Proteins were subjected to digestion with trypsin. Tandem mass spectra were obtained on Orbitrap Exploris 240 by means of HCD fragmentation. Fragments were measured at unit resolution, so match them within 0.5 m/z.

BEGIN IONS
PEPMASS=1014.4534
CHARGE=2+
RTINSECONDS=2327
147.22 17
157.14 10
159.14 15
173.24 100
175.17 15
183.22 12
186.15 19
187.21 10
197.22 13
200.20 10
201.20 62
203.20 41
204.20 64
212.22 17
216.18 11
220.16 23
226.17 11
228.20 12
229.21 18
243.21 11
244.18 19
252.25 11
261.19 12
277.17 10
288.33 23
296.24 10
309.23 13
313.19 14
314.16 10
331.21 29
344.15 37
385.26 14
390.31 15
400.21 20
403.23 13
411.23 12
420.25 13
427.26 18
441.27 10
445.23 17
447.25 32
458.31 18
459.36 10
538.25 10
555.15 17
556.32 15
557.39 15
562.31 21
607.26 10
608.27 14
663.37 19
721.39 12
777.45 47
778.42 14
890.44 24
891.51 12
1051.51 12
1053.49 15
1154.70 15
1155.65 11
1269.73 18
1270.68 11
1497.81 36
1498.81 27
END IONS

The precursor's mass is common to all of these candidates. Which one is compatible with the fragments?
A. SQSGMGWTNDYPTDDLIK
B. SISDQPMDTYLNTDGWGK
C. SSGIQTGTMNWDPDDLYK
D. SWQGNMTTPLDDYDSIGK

Selected: B, SISDQPMDTYLNTDGWGK. Matches (b and y ions) = 2 for A, 15 for B, 5 for C and 3 for D.

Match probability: 0.99
Identified fragments:
| m/z | ion |
|---|---|
| 147.22 | y1 |
| 204.20 | y2 |
| 390.31 | y3 |
| 447.25 | y4 |
| 562.31 | y5 |
| 663.37 | y6 |
| 777.45 | y7 |
| 890.44 | y8 |
| 1053.49 | y9 |
| 1154.70 | y10 |
| 1269.73 | y11 |
| 1497.81 | y13 |
| 201.20 | b2 |
| 288.33 | b3 |
| 403.23 | b4 |
| 186.15 | y2-H2O |
| 183.22 | b2-H2O |
| 385.26 | b4-H2O |
| 173.24 | a2 |
| 159.14 | W immonium |
| 778.42 | y7 M+1 |
| 891.51 | y8 M+1 |
| 1155.65 | y10 M+1 |
| 1270.68 | y11 M+1 |
| 1498.81 | y13 M+1 |